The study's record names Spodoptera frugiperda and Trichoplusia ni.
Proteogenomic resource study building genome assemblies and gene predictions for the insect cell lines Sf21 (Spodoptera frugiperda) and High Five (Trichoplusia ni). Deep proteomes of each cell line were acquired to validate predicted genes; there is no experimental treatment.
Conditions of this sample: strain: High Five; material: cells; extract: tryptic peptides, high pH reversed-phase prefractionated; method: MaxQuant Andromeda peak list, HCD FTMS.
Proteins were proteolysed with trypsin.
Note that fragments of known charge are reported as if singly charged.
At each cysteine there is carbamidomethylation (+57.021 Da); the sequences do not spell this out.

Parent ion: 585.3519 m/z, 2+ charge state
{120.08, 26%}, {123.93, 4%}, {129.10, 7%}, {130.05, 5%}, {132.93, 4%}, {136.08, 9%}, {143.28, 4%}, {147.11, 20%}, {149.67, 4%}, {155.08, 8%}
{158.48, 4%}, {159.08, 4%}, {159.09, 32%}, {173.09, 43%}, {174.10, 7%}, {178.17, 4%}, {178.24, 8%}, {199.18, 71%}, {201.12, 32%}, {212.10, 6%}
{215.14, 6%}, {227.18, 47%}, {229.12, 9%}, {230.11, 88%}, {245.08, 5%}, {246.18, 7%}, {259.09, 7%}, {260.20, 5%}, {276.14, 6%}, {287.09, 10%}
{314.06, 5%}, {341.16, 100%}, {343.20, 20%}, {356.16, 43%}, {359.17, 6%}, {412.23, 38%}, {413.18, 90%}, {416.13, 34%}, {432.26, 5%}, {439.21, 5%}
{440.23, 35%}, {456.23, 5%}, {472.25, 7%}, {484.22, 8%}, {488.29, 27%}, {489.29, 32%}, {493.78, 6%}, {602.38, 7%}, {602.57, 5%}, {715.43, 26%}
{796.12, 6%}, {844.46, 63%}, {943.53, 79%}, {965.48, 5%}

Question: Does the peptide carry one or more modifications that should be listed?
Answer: No.

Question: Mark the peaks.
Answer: 943.53 = y8; 199.18 = a2; 844.46 = y7; 227.18 = b2; 488.29 = y4; 715.43 = y6; 147.11 = y1; 129.10 = y1-H2O; 260.20 = y2

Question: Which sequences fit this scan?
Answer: LLVENLPMIK, almost certain, 99%

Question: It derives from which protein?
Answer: Uncharacterized protein LOC113507617 (LOC113507617, A0A7E5X1D7, Trichoplusia ni), residues 619 to 628.

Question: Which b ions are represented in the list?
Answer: b2.